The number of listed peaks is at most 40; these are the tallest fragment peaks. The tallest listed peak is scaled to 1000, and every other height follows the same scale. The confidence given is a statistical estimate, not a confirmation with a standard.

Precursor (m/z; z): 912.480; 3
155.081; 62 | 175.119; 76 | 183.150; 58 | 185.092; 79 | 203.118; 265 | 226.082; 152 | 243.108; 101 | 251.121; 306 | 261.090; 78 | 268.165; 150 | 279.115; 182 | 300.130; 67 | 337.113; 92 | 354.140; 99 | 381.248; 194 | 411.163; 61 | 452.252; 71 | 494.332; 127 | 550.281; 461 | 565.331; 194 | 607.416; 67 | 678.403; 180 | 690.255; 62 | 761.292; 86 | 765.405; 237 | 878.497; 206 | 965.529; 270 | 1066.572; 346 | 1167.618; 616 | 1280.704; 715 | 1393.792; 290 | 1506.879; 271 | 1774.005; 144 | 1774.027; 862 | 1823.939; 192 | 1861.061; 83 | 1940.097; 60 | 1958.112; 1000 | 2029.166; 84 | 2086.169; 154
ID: FMENQGAPSPGLLILTTSLSKPFMR
Confidence: 0.99
Formula: C123H199N31O35S2
Calculated mass: 2734.4186 Da
Cleavages seen: 16 of 24
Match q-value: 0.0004
Order taken from the database: F1-M2, E3-Q5, P10-L12, S20-K21, P22-M24
Peak identities:
155.08 → internal PG
175.12 → y1
185.09 → internal PS
243.11 → internal NQ
251.12 → a2
261.09 → internal ME
268.17 → internal PGL
279.12 → b2
300.13 → internal NQG
381.25 → internal PGLL
452.25 → internal PSPGL
494.33 → internal PGLLI
550.28 → y4
565.33 → internal PSPGLL
607.42 → internal PGLLIL
690.26 → b6-NH3
761.29 → b7-NH3
765.41 → y6
878.50 → y7
965.53 → y8
1066.57 → y9
1167.62 → y10
1280.70 → y11
1393.79 → y12
1506.88 → y13
1774.03 → y16
1861.06 → y17
1940.10 → y18-H2O
1958.11 → y18
2029.17 → y19
2086.17 → y20

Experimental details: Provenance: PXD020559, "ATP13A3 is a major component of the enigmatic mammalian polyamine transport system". In terms of species, the sample is from Cricetulus griseus. Conditions of this sample: strain: CHO cells; material: cells; extract: membrane fraction. The peptides result from digestion with trypsin. Data acquired on Q Exactive HF. These are deconvoluted peaks, so an ion of higher charge, the precursor included, can appear at its 1+ m/z.